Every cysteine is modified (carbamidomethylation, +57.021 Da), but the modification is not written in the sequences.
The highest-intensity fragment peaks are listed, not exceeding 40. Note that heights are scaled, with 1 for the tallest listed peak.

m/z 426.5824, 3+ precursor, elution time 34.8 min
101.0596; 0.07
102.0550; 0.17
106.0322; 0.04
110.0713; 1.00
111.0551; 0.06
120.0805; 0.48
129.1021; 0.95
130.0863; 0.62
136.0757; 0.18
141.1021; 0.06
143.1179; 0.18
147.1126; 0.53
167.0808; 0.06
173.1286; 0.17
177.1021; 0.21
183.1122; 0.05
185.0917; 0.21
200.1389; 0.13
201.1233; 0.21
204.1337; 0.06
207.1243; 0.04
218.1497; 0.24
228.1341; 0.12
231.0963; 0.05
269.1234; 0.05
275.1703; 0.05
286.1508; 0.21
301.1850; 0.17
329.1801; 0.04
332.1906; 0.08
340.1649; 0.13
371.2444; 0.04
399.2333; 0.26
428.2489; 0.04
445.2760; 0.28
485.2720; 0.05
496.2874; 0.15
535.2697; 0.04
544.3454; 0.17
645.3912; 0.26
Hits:
1. ERIPHTVLNAK	confident, 99%
Modifications: none | Theoretical neutral mass: 1276.7252 Da | Mass error: +0.2 ppm | Cleavages seen: 9 of 10 | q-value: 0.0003 | Species: Helicobacter pylori | Precursor neutral mass: 1276.725 Da | Order not fixed by the main ion series: E1-R2
Marked peaks:
102.06,a1
110.07,Imm-H
129.10,y1-H2O
130.09,y1-NH3
147.11,y1
200.14,y2-H2O
201.12,y2-NH3
218.15,y2
228.13,internal LN
269.12,b2-NH3
286.15,b2
332.19,y3
399.23,b3
428.25,y4-NH3
445.28,y4
496.29,b4
544.35,y5
645.39,y6

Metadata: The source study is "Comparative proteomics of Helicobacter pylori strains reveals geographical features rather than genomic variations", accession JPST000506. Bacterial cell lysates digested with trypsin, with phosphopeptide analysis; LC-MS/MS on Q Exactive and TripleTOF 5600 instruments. Experimental condition: organism: Helicobacter pylori. Digestion protease: trypsin.